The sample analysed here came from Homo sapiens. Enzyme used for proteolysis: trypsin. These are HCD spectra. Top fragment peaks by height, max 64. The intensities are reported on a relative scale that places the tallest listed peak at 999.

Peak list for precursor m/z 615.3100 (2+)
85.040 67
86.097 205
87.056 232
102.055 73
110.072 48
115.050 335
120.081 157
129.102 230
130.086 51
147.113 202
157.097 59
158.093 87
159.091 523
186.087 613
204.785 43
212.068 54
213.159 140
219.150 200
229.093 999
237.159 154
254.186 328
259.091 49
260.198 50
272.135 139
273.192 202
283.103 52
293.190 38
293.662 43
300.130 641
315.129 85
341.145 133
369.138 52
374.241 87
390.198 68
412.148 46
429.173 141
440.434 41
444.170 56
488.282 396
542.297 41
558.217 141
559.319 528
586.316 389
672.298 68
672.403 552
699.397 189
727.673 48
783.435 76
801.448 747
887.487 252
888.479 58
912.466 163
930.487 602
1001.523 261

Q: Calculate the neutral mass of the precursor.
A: Neutral mass: 1228.605 Da; formula: (m/z − 1.00728) × 2.

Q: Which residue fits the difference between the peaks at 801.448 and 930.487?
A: Taking the difference yields 129.039, in agreement with glutamate (E), residue mass 129.043.

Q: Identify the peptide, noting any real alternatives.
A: (+43.01)-ANAEELANNLK
P(correct): 99%
Alternative assignments: none in contention

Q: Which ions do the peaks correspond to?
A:
147.113,y1+ +K
260.198,y2+ +L
374.241,y3+ +N
488.282,y4+ +N
559.319,y5+ +A
672.403,y6+ +L
801.448,y7+ +E
930.487,y8+ +E
1001.523,y9+ +A
115.050,b1+ +(+43.01)-A
229.093,b2+ +N
300.130,b3+ +A
429.173,b4+ +E
558.217,b5+ +E
129.102,y1-H2O+
130.086,y1-NH3+
542.297,y5-NH3+
783.435,y7-H2O+
212.068,b2-NH3+
283.103,b3-NH3+
412.148,b4-NH3+
87.056,a1+
272.135,a3+
158.093,int NA-CO
186.087,int NA
259.091,int EE
315.129,int NAE
444.170,int NAEE
86.097,immonium L/I
102.055,immonium E

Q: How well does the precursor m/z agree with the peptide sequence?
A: Against the calculated m/z of 615.3097, the error is +0.5 ppm.

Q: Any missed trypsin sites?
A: None were missed.